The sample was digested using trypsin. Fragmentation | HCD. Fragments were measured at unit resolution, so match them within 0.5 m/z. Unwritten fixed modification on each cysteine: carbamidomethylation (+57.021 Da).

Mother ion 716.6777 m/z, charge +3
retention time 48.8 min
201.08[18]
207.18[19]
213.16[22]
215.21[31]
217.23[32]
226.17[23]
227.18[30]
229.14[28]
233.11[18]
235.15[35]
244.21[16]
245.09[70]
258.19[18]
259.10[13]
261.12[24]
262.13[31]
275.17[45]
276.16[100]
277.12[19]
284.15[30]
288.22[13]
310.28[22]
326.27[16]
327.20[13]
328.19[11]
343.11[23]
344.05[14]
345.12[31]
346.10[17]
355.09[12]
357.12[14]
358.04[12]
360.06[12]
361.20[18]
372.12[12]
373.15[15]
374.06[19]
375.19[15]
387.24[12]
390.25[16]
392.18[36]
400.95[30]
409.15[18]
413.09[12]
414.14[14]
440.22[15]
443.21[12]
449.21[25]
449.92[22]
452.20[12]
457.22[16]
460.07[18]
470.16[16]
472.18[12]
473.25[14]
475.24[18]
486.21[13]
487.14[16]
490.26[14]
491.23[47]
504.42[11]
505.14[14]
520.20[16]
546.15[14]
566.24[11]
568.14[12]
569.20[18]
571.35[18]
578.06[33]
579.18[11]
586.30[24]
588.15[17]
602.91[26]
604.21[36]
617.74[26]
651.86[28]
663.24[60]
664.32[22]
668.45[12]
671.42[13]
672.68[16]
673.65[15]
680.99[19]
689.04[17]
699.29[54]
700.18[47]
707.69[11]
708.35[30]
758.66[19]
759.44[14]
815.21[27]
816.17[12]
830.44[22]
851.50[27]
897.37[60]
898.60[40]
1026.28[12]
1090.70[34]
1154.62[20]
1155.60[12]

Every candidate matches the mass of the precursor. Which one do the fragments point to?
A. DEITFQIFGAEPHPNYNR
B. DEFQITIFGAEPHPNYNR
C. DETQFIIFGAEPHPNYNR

Best fit: B
The matched b and y ions number 13 for A, 16 for B and 13 for C.

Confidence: 99%
Peak labels: 452.20 [y3+]; 566.24 [y4+]; 663.24 [y5+]; 897.37 [y7+]; 1026.28 [y8+]; 1154.62 [y10+]; 578.06 [y10++]; 758.66 [y13++]; 815.21 [y14++]; 245.09 [b2+]; 392.18 [b3+]; 520.20 [b4+]; 217.23 [a2+]; 664.32 [y5+ M+1]; 1155.60 [y10+ M+1]